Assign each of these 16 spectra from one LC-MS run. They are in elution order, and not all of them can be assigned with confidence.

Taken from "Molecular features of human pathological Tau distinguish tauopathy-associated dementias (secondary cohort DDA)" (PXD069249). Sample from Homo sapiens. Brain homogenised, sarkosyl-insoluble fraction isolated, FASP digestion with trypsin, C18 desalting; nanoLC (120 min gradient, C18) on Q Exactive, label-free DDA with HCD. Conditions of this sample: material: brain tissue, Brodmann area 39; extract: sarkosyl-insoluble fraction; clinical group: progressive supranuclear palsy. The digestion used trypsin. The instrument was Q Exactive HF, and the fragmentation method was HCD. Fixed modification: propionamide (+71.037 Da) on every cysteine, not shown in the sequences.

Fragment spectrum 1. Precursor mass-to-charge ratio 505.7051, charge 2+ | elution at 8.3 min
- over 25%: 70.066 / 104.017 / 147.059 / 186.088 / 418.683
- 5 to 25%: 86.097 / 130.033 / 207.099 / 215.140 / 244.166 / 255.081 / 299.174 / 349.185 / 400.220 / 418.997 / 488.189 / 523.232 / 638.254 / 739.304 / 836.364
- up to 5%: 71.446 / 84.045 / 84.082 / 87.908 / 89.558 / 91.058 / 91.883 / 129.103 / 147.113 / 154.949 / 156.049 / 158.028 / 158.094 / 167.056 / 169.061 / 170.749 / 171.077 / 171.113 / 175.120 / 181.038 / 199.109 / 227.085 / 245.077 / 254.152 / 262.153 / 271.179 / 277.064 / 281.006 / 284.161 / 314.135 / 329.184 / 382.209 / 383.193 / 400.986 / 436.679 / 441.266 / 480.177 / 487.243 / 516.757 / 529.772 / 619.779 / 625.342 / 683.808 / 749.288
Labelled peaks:
70.07: imm. P
147.06: a1
158.09: y1-NH3
175.12: y1
262.15: y2
314.14: internal-PTD
349.19: y3
418.68: y7 2+
488.19: b4
523.23: y4
638.25: y5
739.30: y6
836.36: y7
Proposed sequence: CPTDCSSR (confidence 99%)
Modified residues: only the fixed ones
Calculated monoisotopic mass: 1009.3957 Da
Precursor error: -0.1 ppm
From protein: Tenascin-R (TNR, Q92752)
Taxon: Homo sapiens
Order not fixed by the main ion series: none

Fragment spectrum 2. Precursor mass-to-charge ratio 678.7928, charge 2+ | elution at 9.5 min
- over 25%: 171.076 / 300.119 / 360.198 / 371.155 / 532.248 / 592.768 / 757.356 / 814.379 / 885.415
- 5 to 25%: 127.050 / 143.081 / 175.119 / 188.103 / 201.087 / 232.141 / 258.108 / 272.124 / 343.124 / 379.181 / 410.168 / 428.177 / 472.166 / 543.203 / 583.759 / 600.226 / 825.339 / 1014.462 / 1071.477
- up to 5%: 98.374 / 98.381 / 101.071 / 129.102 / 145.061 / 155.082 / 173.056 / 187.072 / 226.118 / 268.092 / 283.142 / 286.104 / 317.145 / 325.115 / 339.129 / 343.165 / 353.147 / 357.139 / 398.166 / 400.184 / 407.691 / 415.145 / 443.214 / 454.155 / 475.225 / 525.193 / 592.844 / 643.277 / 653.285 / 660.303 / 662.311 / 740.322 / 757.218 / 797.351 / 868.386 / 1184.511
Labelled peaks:
101.07: imm. Q
175.12: y1
232.14: y2
258.11: a2
268.09: b2-H2O
286.10: b2
325.12: b3-H2O
343.12: b3
1014.46: y8
1071.48: y9
Proposed sequence: [Acetyl]-ENGFTMCQTGR (confidence 80%)

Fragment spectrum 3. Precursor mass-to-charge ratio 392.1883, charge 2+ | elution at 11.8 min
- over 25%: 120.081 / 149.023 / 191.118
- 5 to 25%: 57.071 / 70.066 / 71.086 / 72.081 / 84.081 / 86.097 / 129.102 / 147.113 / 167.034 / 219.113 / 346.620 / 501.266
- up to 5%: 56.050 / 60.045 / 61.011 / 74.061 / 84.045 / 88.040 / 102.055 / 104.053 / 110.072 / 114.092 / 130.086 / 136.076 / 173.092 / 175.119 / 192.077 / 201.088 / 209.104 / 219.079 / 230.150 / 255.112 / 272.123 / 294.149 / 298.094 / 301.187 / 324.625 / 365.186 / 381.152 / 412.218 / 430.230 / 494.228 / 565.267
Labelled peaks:
84.05: imm. E-H2O
84.08: imm. K-NH3
102.06: imm. E
104.05: imm. M
120.08: imm. F
129.10: y1-H2O
130.09: y1-NH3
147.11: y1
191.12: a2
219.11: b2
230.15: y2-CH4SO
272.12: internal-AEA
294.15: y2
301.19: y3-CH4SO
365.19: y3
430.23: y4-CH4SO
494.23: y4
501.27: y5-CH4SO
565.27: y5
Proposed sequence: AFAEAM[Oxidation]K (confidence 99%)
Modified residues: oxidation on M6
Calculated monoisotopic mass: 782.3633 Da
Precursor error: -1.6 ppm
From protein: Succinate-semialdehyde dehydrogenase, mitochondrial (ALDH5A1, P51649)
Taxon: Homo sapiens
Order not fixed by the main ion series: A1-F2

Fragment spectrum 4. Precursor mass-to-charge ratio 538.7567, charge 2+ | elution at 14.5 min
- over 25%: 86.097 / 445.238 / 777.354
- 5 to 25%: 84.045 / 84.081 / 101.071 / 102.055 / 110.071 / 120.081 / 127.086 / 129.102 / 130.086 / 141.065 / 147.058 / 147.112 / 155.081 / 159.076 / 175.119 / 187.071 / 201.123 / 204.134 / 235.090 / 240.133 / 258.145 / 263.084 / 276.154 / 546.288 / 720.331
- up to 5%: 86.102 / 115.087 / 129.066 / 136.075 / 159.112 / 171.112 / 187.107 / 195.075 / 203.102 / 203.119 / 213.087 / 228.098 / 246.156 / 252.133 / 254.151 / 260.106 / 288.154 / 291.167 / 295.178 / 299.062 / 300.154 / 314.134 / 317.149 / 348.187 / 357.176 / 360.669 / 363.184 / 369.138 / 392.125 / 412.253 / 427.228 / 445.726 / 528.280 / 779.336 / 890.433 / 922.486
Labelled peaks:
84.08: imm. K-NH3
86.10: imm. L/I
127.09: internal-PG-CO
129.10: y1-H2O
130.09: y1-NH3
147.11: y1
155.08: internal-PG
159.08: a2
171.11: internal-IG
187.07: b2
187.11: y2-NH3
204.13: y2
291.17: y3
300.15: b3
348.19: y4
357.18: b4
360.67: y7 2+
427.23: y5-H2O
445.24: y5
445.73: y9 2+
528.28: y6-H2O
546.29: y6
720.33: y7
777.35: y8
890.43: y9
Proposed sequence: ADIGCTPGSGK (confidence 99%)
Modified residues: only the fixed ones
Calculated monoisotopic mass: 1075.4968 Da
Precursor error: +1.9 ppm
From protein: Complement C3 (C3, P01024)
Taxon: Homo sapiens
Order not fixed by the main ion series: A1-D2

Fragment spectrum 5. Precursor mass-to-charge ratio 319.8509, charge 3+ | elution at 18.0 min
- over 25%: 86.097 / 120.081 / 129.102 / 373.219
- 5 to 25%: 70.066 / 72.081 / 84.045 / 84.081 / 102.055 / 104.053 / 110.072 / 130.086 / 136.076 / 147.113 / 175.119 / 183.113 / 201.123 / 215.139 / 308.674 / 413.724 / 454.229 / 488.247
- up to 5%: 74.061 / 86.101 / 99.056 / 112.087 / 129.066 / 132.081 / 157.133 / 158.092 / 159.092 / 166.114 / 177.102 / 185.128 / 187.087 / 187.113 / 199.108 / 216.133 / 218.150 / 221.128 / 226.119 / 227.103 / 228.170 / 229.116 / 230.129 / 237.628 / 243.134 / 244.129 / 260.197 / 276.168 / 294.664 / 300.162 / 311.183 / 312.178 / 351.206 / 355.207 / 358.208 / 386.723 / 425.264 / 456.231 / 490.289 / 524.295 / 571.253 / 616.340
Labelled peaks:
70.07: imm. P
72.08: imm. V
74.06: imm. T
84.05: imm. E-H2O
84.08: imm. K-NH3
86.10: imm. L/I
102.06: imm. E
112.09: imm. R-NH3
158.09: y1-NH3
175.12: y1
187.11: y3 2+
199.11: internal-PT
201.12: internal-EV-CO
215.14: a2
216.13: internal-KD-CO
228.17: internal-VK
229.12: internal-EV
243.13: b2
244.13: internal-KD
276.17: y2
300.16: y5-NH3 2+
308.67: y5 2+
355.21: y3-H2O
358.21: y6 2+
373.22: y3
413.72: y7-H2O 2+
488.25: y4
616.34: y5
Proposed sequence: LEVKDPTR (confidence 99%)
Modified residues: none
Calculated monoisotopic mass: 956.5291 Da
Precursor error: +1.9 ppm
From protein: Neurofascin (NFASC, O94856)
Taxon: Homo sapiens
Order not fixed by the main ion series: L1-E2

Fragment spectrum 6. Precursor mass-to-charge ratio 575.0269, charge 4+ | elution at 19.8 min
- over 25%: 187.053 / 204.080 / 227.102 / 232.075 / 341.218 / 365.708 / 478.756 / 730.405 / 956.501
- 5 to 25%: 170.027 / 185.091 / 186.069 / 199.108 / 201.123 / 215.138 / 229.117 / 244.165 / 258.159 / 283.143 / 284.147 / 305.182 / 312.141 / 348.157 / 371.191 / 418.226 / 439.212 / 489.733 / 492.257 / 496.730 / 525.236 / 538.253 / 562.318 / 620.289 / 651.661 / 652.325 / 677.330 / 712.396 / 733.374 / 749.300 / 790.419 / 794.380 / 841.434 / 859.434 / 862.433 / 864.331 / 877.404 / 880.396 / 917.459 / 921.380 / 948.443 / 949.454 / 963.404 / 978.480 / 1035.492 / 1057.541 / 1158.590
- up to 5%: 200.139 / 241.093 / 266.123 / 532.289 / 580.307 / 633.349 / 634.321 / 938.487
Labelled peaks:
185.09: internal-PS
199.11: internal-TP
200.14: internal-AK
201.12: internal-VT
204.08: a2
227.10: internal-PE
232.08: b2
305.18: y3
365.71: y7 2+
478.76: y9 2+
562.32: y5
633.35: y6
652.33: internal-PEPAKE
712.40: y7-H2O
730.41: y7
841.43: y8-H2O
938.49: y9-H2O
956.50: y9
1057.54: y10
1158.59: y11
Proposed sequence: GCNPSGHTQSVTTPEPAKEGTK (confidence 90%)
Modified residues: only the fixed ones
Calculated monoisotopic mass: 2296.0754 Da
Precursor error: +1.4 ppm
From protein: Breast carcinoma-amplified sequence 1 (BCAS1, O75363)
Taxon: Homo sapiens
Order not fixed by the main ion series: G1-C2, N3-V11, P14-E15, K18-E19, G20-K22

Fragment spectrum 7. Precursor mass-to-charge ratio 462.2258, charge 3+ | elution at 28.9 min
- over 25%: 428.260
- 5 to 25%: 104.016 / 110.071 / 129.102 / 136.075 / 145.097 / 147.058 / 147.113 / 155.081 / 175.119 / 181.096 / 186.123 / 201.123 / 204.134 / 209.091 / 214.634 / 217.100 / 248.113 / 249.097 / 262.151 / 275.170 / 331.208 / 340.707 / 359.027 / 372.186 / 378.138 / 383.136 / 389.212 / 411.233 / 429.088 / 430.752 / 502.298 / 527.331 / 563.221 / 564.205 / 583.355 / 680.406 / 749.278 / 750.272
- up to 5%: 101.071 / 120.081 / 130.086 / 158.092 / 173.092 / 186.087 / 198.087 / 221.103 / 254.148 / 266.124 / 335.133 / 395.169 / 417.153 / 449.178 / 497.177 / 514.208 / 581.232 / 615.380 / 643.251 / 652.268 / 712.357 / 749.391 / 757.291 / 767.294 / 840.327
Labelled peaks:
101.07: imm. Q
158.09: y1-NH3
175.12: y1
209.09: b2-H2O
214.63: y4 2+
254.15: internal-VPG
331.21: y3
383.14: b3-H2O
411.23: y4-NH3
417.15: internal-CGGQ
428.26: y4
497.18: b5-H2O
514.21: internal-PCGGQ
527.33: y5
643.25: b6
757.29: b7
840.33: b8-H2O
Proposed sequence: EPCGGQNTVPGVR (confidence 99%)
Modified residues: only the fixed ones
Calculated monoisotopic mass: 1383.6565 Da
Precursor error: -0.7 ppm
From protein: Hyaluronan and proteoglycan link protein 1 (HAPLN1, P10915)
Taxon: Homo sapiens
Order not fixed by the main ion series: E1-Q6, G11-V12

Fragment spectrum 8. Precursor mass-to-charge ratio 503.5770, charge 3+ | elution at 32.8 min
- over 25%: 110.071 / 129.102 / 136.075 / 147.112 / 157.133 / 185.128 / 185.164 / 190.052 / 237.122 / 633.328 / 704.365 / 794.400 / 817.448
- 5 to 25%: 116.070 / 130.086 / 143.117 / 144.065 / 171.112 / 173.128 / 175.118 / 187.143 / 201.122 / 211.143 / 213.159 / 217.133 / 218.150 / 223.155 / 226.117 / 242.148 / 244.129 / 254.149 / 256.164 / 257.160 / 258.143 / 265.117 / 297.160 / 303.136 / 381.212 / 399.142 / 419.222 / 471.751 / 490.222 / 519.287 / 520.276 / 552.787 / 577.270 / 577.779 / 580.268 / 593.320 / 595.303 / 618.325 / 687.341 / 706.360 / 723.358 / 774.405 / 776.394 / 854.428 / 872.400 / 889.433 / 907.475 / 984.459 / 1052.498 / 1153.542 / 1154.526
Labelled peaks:
110.07: imm. H
116.07: a1
129.10: y1-H2O
130.09: y1-NH3
144.07: b1
147.11: y1
257.16: y2-H2O
258.14: y2-NH3
552.79: y9 2+
854.43: y7
Proposed sequence: [Acetyl]-TSCHIAEEHIQK (confidence 90%)
Modified residues: acetylation on the N-terminus
Calculated monoisotopic mass: 1507.7089 Da
Precursor error: +0.2 ppm
From protein: Aspartoacylase (ASPA, P45381)
Taxon: Homo sapiens
Order not fixed by the main ion series: S2-C3, H4-I5, A6-Q11

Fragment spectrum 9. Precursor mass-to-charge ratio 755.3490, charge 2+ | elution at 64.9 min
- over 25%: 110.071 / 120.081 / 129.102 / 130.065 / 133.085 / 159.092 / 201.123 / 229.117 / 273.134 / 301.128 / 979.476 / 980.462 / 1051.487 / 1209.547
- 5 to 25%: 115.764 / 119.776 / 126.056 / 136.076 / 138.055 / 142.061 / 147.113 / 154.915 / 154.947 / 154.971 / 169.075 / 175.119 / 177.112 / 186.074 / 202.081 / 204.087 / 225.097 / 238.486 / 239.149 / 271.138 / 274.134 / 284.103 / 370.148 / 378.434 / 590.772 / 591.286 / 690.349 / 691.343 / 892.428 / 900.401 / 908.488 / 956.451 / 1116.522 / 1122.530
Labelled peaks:
120.08: imm. F
129.10: y1-H2O
147.11: y1
159.09: imm. W
201.12: y2-NH3
271.14: internal-QAA
273.13: a2
284.10: b2-NH3
301.13: b2
370.15: b3-H2O
591.29: y5
980.46: y9
1051.49: y10
1122.53: y11
1209.55: y12
Proposed sequence: NWSAAGNAFCQAAK (confidence 90%)
Modified residues: only the fixed ones
Calculated monoisotopic mass: 1508.6830 Da
Precursor error: +0.3 ppm
From protein: Beta-soluble NSF attachment protein (NAPB, Q9H115)
Taxon: Homo sapiens
Order not fixed by the main ion series: N1-W2, G6-F9, C10-A13

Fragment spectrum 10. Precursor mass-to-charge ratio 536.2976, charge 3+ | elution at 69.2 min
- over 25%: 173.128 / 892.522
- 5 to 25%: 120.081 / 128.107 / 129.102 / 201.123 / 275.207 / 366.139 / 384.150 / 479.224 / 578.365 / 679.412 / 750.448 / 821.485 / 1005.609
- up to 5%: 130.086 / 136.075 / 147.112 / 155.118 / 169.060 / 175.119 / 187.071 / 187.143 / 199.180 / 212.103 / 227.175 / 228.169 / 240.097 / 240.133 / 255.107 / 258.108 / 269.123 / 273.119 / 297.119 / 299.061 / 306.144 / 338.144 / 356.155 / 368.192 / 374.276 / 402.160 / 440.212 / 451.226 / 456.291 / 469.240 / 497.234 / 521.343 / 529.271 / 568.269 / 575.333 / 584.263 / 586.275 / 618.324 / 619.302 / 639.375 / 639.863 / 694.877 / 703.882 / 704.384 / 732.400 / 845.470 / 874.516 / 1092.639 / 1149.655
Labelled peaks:
120.08: imm. F
129.10: y1-H2O
130.09: y1-NH3
147.11: y1
169.06: internal-EG-H2O
173.13: a2
187.07: internal-EG
201.12: b2
228.17: internal-VK
240.10: internal-EGA-H2O
258.11: internal-EGA
273.12: internal-GAGS
275.21: y2
306.14: internal-TGF
374.28: y3
440.21: b5-H2O
497.23: b6-H2O
521.34: y4
575.33: y12 2+
578.37: y5
584.26: b7-H2O
679.41: y6
694.88: y15-H2O 2+
703.88: y15 2+
704.38: y15 2+ M+1
750.45: y7
821.49: y8
874.52: y9-H2O
892.52: y9
1005.61: y10
1092.64: y11
1149.66: y12
Proposed sequence: TVEGAGSIAAATGFVKK (confidence 99%)
Modified residues: none
Calculated monoisotopic mass: 1605.8726 Da
Precursor error: -1.0 ppm
From protein: Alpha-synuclein (SNCA, P37840)
Taxon: Homo sapiens
Order not fixed by the main ion series: T1-V2, E3-A5

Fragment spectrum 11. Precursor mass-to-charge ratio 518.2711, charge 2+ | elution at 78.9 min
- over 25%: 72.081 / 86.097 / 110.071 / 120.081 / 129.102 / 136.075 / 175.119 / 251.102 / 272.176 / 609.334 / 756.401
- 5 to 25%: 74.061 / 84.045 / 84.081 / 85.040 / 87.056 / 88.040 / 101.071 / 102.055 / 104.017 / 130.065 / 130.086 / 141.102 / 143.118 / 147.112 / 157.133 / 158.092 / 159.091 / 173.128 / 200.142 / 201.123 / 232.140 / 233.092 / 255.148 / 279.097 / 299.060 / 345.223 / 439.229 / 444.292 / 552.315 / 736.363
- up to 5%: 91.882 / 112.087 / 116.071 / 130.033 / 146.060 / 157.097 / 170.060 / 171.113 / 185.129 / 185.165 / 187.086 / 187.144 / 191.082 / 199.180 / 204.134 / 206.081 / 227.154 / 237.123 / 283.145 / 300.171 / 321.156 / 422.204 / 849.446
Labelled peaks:
74.06: imm. T
84.05: imm. E-H2O
86.10: imm. L/I
102.06: imm. E
112.09: imm. R-NH3
158.09: y1-NH3
159.09: imm. W
175.12: y1
272.18: a2
300.17: b2
736.36: y6
849.45: y7
Proposed sequence: WISIMTER (confidence 90%)
Modified residues: none
Calculated monoisotopic mass: 1034.5219 Da
Precursor error: +5.5 ppm
Order not fixed by the main ion series: S3-E7
Probably co-isolated: DYFGLTYR, charge 2, m/z 517.75; its peaks: b2 279.10, y3 439.23, y4 552.32, y5 609.33, y6 756.40

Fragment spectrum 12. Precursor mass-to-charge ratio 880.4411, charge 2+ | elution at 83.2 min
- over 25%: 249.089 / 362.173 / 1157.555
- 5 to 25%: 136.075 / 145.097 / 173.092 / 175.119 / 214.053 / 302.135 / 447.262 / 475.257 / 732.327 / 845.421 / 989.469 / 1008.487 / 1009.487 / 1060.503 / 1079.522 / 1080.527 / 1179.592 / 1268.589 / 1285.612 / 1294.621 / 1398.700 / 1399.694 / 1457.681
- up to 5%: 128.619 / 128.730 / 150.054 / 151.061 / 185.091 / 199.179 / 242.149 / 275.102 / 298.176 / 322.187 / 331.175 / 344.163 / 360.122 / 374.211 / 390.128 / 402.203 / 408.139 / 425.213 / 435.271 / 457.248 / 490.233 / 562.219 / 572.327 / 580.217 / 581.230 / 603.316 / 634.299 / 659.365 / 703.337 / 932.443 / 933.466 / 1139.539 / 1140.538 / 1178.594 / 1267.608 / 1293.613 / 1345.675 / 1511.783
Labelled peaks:
136.08: imm. Y
175.12: y1
185.09: b2-CH4SO
242.15: internal-LQ
249.09: b2
298.18: b3-CH4SO
344.16: b3-H2O
362.17: b3
374.21: internal-M[Oxidation]LL
425.21: y3
447.26: a4
457.25: b4-H2O
475.26: b4
603.32: b5
634.30: y12-H2O 2+
732.33: y6
932.44: y8
989.47: y9
1060.50: y10
1139.54: y11-H2O
1140.54: y11-NH3
1157.56: y11
1267.61: y12-H2O
1268.59: y12-NH3
1285.61: y12
1398.70: y13
1399.69: y13 M+1
1511.78: y14
Proposed sequence: TM[Oxidation]LLQPAGSLGSYSYR (confidence 99%)
Modified residues: oxidation on M2
Calculated monoisotopic mass: 1758.8611 Da
Precursor error: +3.7 ppm
From protein: Prostaglandin-H2 D-isomerase (PTGDS, P41222)
Taxon: Homo sapiens
Order not fixed by the main ion series: T1-M2, S9-L10, G11-Y13, S14-Y15

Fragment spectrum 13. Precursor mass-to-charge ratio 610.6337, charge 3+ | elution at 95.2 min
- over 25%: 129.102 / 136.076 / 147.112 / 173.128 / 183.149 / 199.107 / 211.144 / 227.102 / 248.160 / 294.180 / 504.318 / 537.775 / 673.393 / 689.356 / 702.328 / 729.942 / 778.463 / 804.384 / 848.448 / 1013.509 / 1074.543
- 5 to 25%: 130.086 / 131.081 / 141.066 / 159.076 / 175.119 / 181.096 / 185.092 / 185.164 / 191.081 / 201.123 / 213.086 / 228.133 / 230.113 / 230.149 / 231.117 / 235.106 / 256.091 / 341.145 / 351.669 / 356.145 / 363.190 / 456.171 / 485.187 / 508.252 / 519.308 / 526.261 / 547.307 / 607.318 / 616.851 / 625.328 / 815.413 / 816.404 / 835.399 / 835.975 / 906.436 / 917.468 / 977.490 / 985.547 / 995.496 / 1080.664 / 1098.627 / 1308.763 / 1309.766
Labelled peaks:
129.10: y1-H2O
130.09: y1-NH3
147.11: y1
201.12: y2-NH3
351.67: y6 2+
456.17: b5-H2O
702.33: y6
815.41: y7
995.50: y9-H2O
1013.51: y9
Proposed sequence: DGDSVMVLPTIPEEEAK (confidence 90%)
Modified residues: none
Calculated monoisotopic mass: 1828.8764 Da
Precursor error: +1.5 ppm
From protein: Peroxiredoxin-6 (PRDX6, P30041)
Taxon: Homo sapiens
Order not fixed by the main ion series: D1-L8, P9-T10, P12-A16

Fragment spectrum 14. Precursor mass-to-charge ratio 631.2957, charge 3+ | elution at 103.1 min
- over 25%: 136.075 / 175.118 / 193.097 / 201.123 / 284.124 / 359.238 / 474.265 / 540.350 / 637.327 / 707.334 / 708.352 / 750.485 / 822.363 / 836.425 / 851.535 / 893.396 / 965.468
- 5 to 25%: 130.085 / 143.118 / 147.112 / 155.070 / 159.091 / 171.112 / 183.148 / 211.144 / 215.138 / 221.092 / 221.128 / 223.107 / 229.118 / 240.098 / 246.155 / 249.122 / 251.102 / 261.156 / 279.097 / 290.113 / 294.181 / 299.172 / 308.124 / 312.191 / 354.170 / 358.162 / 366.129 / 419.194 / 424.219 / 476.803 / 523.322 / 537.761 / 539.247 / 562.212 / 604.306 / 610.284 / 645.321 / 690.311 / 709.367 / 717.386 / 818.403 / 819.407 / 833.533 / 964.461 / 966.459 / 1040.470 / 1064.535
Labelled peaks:
136.08: imm. Y
175.12: y1
193.10: a2
221.09: b2
246.16: y2
290.11: b3-H2O
308.12: b3
358.16: internal-DLE
359.24: y3
366.13: internal-SYD
474.27: y4
637.33: y5
645.32: y11-NH3 2+
836.43: y7
965.47: y8
1064.54: y9
Proposed sequence: GYSYDLEVEQAYDLAR (confidence 99%)
Modified residues: none
Calculated monoisotopic mass: 1890.8636 Da
Precursor error: +0.9 ppm
From protein: Proteasome subunit beta type-5 (PSMB5, P28074)
Taxon: Homo sapiens
Order not fixed by the main ion series: G1-Y2, Y4-E7, Q10-A11
Probably co-isolated: KQGLLPLTFADPADYNK, charge 3, m/z 631.00; its peaks: y1 147.11, y2 261.16, y3 424.22, y4 539.25, b5 540.35, y5 610.28, y6 707.33, b7 750.49, y7 822.36, b8 851.54, y8 893.40, y9 1040.47

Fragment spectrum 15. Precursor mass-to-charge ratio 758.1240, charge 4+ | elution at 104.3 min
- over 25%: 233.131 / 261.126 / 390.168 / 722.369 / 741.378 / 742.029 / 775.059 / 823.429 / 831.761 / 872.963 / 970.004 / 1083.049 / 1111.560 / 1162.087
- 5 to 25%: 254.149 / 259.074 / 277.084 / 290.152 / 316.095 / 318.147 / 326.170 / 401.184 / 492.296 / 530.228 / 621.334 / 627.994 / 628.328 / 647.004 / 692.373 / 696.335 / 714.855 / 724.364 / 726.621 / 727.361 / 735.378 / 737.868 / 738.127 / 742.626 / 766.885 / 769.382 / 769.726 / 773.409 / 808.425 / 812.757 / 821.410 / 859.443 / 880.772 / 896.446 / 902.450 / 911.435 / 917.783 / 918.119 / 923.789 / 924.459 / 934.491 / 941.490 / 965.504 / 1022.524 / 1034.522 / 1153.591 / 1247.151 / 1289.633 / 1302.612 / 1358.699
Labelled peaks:
233.13: a2
259.07: internal-EM[Oxidation]-H2O
261.13: b2
277.08: internal-EM[Oxidation]
318.15: internal-M[Oxidation]GI
326.17: b3-CH4SO
390.17: b3
492.30: y4
530.23: b5-CH4SO
621.33: y5
627.99: y16 3+
628.33: y16 3+ M+1
647.00: y17 3+
692.37: y6
714.86: y12-NH3 2+
722.37: y19 3+
741.38: y20 3+
766.89: y13 2+
775.06: y21 3+
812.76: y22 3+
821.41: y7
823.43: y14 2+
831.76: y23 3+
872.96: y15 2+
880.77: y24 3+
923.79: y25 3+
934.49: y8
941.49: y16 2+
970.00: y17 2+
1034.52: y18 2+
1083.05: y19 2+
1111.56: y20 2+
1162.09: y21 2+
1247.15: y23 2+
1289.63: y11
Proposed sequence: M[Oxidation]LEM[Oxidation]GITGPEGHVLSRPEELEAEAVFR (confidence 99%)
Modified residues: oxidation on M1 and oxidation on M4
Calculated monoisotopic mass: 3028.4634 Da
Precursor error: +1.1 ppm
From protein: Dihydropyrimidinase-related protein 3 (DPYSL3, Q14195)
Taxon: Homo sapiens
Order not fixed by the main ion series: M1-L2, S15-R16, P17-E19, A24-R27

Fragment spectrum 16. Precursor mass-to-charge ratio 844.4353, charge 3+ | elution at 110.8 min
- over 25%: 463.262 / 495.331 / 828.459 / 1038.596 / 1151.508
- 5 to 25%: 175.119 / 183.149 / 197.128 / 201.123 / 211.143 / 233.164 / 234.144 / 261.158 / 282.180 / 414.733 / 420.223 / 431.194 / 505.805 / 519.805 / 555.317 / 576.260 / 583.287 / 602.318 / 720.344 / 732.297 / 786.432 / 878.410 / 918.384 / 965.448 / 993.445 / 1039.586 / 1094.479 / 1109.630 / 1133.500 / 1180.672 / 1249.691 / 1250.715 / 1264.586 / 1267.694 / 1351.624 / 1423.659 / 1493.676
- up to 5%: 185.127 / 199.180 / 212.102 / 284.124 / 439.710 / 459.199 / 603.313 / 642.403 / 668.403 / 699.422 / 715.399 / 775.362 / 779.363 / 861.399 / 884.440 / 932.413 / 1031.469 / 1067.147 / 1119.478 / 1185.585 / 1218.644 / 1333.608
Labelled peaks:
183.15: internal-PL-CO
185.13: internal-IA
201.12: internal-SL
211.14: internal-PL
234.14: y2
282.18: internal-PIA
284.12: internal-GEP
414.73: b8 2+
420.22: y3
431.19: y7-NH3 2+
439.71: y7 2+
459.20: internal-GTHY
463.26: b9 2+
495.33: b5
519.81: b10 2+
555.32: b11 2+
576.26: y10 2+
583.29: y4
642.40: b6
699.42: b7
720.34: y5
828.46: b8
861.40: y7-NH3
878.41: y7
993.45: y8
1038.60: b10
1094.48: y9
1109.63: b11
1133.50: y10-H2O
1151.51: y10
1180.67: b12
1249.69: b13-H2O
1264.59: y11
1267.69: b13
1333.61: y12-H2O
1351.62: y12
1493.68: y14
Proposed sequence: KGPLVFGEPIAASLGTDGTHYWSK (confidence 99%)
Modified residues: none
Calculated monoisotopic mass: 2530.2856 Da
Precursor error: -0.6 ppm
From protein: Dihydropyrimidinase-related protein 1 (CRMP1, Q14194)
Taxon: Homo sapiens
Order not fixed by the main ion series: K1-V5, G18-T19, S23-K24